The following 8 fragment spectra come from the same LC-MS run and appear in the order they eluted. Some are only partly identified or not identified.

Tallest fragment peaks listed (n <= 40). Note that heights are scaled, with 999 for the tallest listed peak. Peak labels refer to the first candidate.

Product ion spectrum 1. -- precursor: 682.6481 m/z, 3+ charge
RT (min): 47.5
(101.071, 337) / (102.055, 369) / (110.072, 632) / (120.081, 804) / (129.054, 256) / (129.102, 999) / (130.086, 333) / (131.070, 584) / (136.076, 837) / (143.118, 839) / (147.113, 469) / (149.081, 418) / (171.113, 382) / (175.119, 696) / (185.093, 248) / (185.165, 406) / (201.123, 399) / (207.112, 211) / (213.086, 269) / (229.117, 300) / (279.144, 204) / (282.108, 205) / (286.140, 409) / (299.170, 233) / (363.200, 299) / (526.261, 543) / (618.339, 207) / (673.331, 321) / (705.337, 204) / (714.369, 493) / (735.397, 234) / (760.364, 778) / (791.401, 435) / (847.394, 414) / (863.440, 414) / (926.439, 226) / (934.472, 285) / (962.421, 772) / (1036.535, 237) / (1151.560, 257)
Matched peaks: imm E (102.055), imm F (120.081), imm Y (136.076), y1 (175.119), y3 (363.200), y4 (526.261), y5 (673.331), b6 (714.369), y6 (760.364), y7 (847.394), b8 (926.439), y8 (962.421)
Peptide: KLDVEEPDSAN(+0.98)SSFYSTR
Certainty: 99%
Explained intensity: 39% | Protein's organism: Homo sapiens | Precursor neutral mass: 2044.922 Da

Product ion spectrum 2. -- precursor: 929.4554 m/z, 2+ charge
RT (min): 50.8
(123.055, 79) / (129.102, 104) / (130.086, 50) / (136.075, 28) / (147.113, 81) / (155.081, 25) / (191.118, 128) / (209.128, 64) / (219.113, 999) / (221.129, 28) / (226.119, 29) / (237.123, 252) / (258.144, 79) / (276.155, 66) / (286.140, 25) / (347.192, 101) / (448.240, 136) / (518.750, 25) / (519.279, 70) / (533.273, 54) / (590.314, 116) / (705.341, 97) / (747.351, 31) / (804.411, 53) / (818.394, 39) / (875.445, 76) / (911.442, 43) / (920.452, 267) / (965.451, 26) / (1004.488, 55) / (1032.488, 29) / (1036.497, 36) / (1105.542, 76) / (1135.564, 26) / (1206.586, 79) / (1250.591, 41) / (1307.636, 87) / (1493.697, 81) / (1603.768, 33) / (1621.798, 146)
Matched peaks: -
Peptide: no confident match
Precursor neutral mass: 1856.896 Da

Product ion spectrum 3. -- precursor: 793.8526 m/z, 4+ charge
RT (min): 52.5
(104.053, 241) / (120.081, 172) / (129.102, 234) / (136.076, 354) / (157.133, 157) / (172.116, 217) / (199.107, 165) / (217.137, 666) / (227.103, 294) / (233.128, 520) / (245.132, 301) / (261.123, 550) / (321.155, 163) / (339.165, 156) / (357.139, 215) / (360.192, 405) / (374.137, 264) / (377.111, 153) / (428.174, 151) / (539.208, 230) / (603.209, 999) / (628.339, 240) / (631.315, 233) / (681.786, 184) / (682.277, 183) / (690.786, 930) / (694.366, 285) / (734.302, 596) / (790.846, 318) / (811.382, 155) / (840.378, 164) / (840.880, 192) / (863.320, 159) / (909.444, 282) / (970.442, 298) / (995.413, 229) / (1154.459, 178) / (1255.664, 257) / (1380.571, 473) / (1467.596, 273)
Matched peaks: -
Peptide: not identified
Precursor neutral mass: 3171.381 Da

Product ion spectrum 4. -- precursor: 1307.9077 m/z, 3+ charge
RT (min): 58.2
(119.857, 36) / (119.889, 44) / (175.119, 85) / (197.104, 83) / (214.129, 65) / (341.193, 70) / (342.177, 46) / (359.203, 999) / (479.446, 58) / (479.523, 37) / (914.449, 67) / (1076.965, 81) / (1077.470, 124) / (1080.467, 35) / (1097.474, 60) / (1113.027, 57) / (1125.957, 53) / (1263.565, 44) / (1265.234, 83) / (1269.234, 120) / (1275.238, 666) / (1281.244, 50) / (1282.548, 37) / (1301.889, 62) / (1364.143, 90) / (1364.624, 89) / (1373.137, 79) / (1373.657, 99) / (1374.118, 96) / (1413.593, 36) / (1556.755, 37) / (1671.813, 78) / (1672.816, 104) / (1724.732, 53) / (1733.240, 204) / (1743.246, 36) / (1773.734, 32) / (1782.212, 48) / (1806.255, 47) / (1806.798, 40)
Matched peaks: y1 (175.119), b2-NH3 (197.104), b2 (214.129), y3-H2O (341.193), y3-NH3 (342.177), y3 (359.203), b19^2+ (914.449), y21-H3PO4^2+ (1076.965), y21-H3PO4^2+ iso1 (1077.470), y10-NH3 (1080.467), y10 (1097.474), b24-H3PO4^2+ (1113.027), y21^2+ (1125.957), precursor-H3PO4^3+ (1275.238), precursor-H2O^3+ (1301.889), b29-H3PO4^2+ (1364.143), y14 (1413.593), b17 (1556.755), b18 (1671.813), b18 iso1 (1672.816), b35^2+ (1724.732), b36-H3PO4^2+ (1733.240), b36-NH3^2+ (1773.734), y36^2+ (1806.255)
Peptide: GRPASLAGAQFGGSGLEDRPSSGS(+79.97)WGSGDQSSSSFDPSR
Certainty: 30%
Lower-ranked matches: GRPASLAGAQFGGSGLEDRPSS(+79.97)GSWGSGDQSSSSFDPSR, 25%; GRPASLAGAQFGGSGLEDRPS(+79.97)SGSWGSGDQSSSSFDPSR, 20%; GRPASLAGAQFGGSGLEDRPSSGSWGS(+79.97)GDQSSSSFDPSR, 5%; another sequence or form, 20%
The fragments leave the site open.
Precursor neutral mass: 3920.701 Da

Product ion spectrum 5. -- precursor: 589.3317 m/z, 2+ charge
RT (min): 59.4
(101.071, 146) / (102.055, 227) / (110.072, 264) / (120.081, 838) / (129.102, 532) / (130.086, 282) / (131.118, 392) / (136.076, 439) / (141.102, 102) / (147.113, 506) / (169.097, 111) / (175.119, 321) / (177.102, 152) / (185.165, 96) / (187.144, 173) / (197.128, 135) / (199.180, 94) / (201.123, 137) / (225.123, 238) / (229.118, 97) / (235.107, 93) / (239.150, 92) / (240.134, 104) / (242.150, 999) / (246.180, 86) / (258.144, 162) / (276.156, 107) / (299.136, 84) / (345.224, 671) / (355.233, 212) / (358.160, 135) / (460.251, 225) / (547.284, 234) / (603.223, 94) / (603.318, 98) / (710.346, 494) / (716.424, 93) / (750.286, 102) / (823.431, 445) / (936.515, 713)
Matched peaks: imm Q (101.071), imm Y (136.076), y1 (175.119), b2-NH3 (225.123), b2 (242.150), y3 (345.224), b3 (355.233), y4 (460.251), y5 (547.284), y6 (710.346), y7 (823.431), y8 (936.515)
Peptide: LQLLYSN(+0.98)GIR
Certainty: 99%
Explained intensity: 49% | Protein's organism: Homo sapiens | Precursor neutral mass: 1176.649 Da

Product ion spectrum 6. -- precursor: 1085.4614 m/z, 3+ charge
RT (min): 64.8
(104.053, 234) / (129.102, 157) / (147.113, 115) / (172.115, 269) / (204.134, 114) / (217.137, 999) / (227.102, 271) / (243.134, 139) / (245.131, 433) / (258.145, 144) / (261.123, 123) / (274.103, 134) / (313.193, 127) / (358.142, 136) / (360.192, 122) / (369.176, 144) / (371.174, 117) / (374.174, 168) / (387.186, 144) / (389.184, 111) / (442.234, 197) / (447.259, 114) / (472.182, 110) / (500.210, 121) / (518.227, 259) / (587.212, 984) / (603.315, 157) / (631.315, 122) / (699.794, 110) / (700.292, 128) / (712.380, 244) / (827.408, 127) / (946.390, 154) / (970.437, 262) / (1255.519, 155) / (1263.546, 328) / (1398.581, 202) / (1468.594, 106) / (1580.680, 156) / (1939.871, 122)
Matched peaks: imm M (104.053), y1-H2O (129.102), y1 (147.113), y2 (204.134), a2 (217.137), internal PE (227.102), internal LE (243.134), b2 (245.131), internal SGL (258.145), internal PY (261.123), internal ESG (274.103), internal PEM (358.142), internal PYV (360.192), b3 (374.174), internal LESG (387.186), y4 (447.259), b5-H2O (500.210), b5 (518.227), internal PEMND (587.212), a6 (603.315), b6 (631.315), y12^2+ (699.794), y12^2+ iso1 (700.292), y6 (712.380), y7 (827.408), b9-H2O (970.437), y22-H3PO4^2+ (1263.546), y12 (1398.581), b25^2+ (1468.594), y14-H3PO4 (1580.680), y17-H3PO4 (1939.871)
Peptide: MLESGLPEMNDPYVLS(+79.97)PEDDDDHQKDGK
Certainty: 90%
Explained intensity: 83% | Protein's organism: Homo sapiens | Precursor neutral mass: 3253.362 Da

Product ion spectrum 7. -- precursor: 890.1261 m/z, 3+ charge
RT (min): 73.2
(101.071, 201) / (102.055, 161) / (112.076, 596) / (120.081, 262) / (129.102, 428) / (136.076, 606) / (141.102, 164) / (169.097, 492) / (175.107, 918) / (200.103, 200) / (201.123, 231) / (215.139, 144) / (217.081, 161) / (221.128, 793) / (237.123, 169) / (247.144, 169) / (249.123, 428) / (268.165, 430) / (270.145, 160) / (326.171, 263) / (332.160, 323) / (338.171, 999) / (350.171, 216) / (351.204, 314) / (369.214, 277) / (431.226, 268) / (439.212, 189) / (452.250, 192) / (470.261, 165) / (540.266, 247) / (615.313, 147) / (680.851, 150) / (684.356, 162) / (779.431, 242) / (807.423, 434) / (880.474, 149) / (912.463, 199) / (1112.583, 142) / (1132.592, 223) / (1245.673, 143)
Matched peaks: -
Peptide: no confident match
Precursor neutral mass: 2667.356 Da

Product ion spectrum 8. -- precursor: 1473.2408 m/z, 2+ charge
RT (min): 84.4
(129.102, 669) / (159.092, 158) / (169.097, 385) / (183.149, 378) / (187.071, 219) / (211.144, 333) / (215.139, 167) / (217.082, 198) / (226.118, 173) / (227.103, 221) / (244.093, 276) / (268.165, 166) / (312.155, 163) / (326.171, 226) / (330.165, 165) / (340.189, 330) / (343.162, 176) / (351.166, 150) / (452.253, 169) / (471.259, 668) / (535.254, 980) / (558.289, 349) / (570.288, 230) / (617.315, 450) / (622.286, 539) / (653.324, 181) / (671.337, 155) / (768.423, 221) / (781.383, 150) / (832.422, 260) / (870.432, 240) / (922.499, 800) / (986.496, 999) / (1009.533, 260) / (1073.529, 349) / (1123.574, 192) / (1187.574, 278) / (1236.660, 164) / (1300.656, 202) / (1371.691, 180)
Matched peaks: y1-H2O (129.102), internal PL-CO (183.149), b2 (187.071), internal PL (211.144), internal LT (215.139), b3 (244.093), internal GPL (268.165), b4 (343.162), y3 (351.166), internal PGPLS (452.253), y5-CH4SO (471.259), y5 (535.254), y6-CH4SO (558.289), b7 (570.288), y6 (622.286), b8-H2O (653.324), b8 (671.337), y8-CH4SO (768.423), b9-H2O (781.383), y8 (832.422), b10 (870.432), y10-CH4SO (922.499), y10 (986.496), y11-CH4SO (1009.533), y11 (1073.529), y12-CH4SO (1123.574), y12 (1187.574), y13-CH4SO (1236.660), y13 (1300.656), y14 (1371.691)
Peptide: DAGVGGLTQAGFLSGELALNSPGPLSPSGM(+15.99)K at M+1
Certainty: 98%
Explained intensity: 80% | Protein's organism: Homo sapiens | Precursor neutral mass: 2944.467 Da (M+1 peak)

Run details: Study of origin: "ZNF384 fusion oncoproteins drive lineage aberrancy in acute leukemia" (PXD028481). Organism(s): Homo sapiens. The peptides come from proteins digested with trypsin. Mass spectrometer Q Exactive, fragmentation HCD.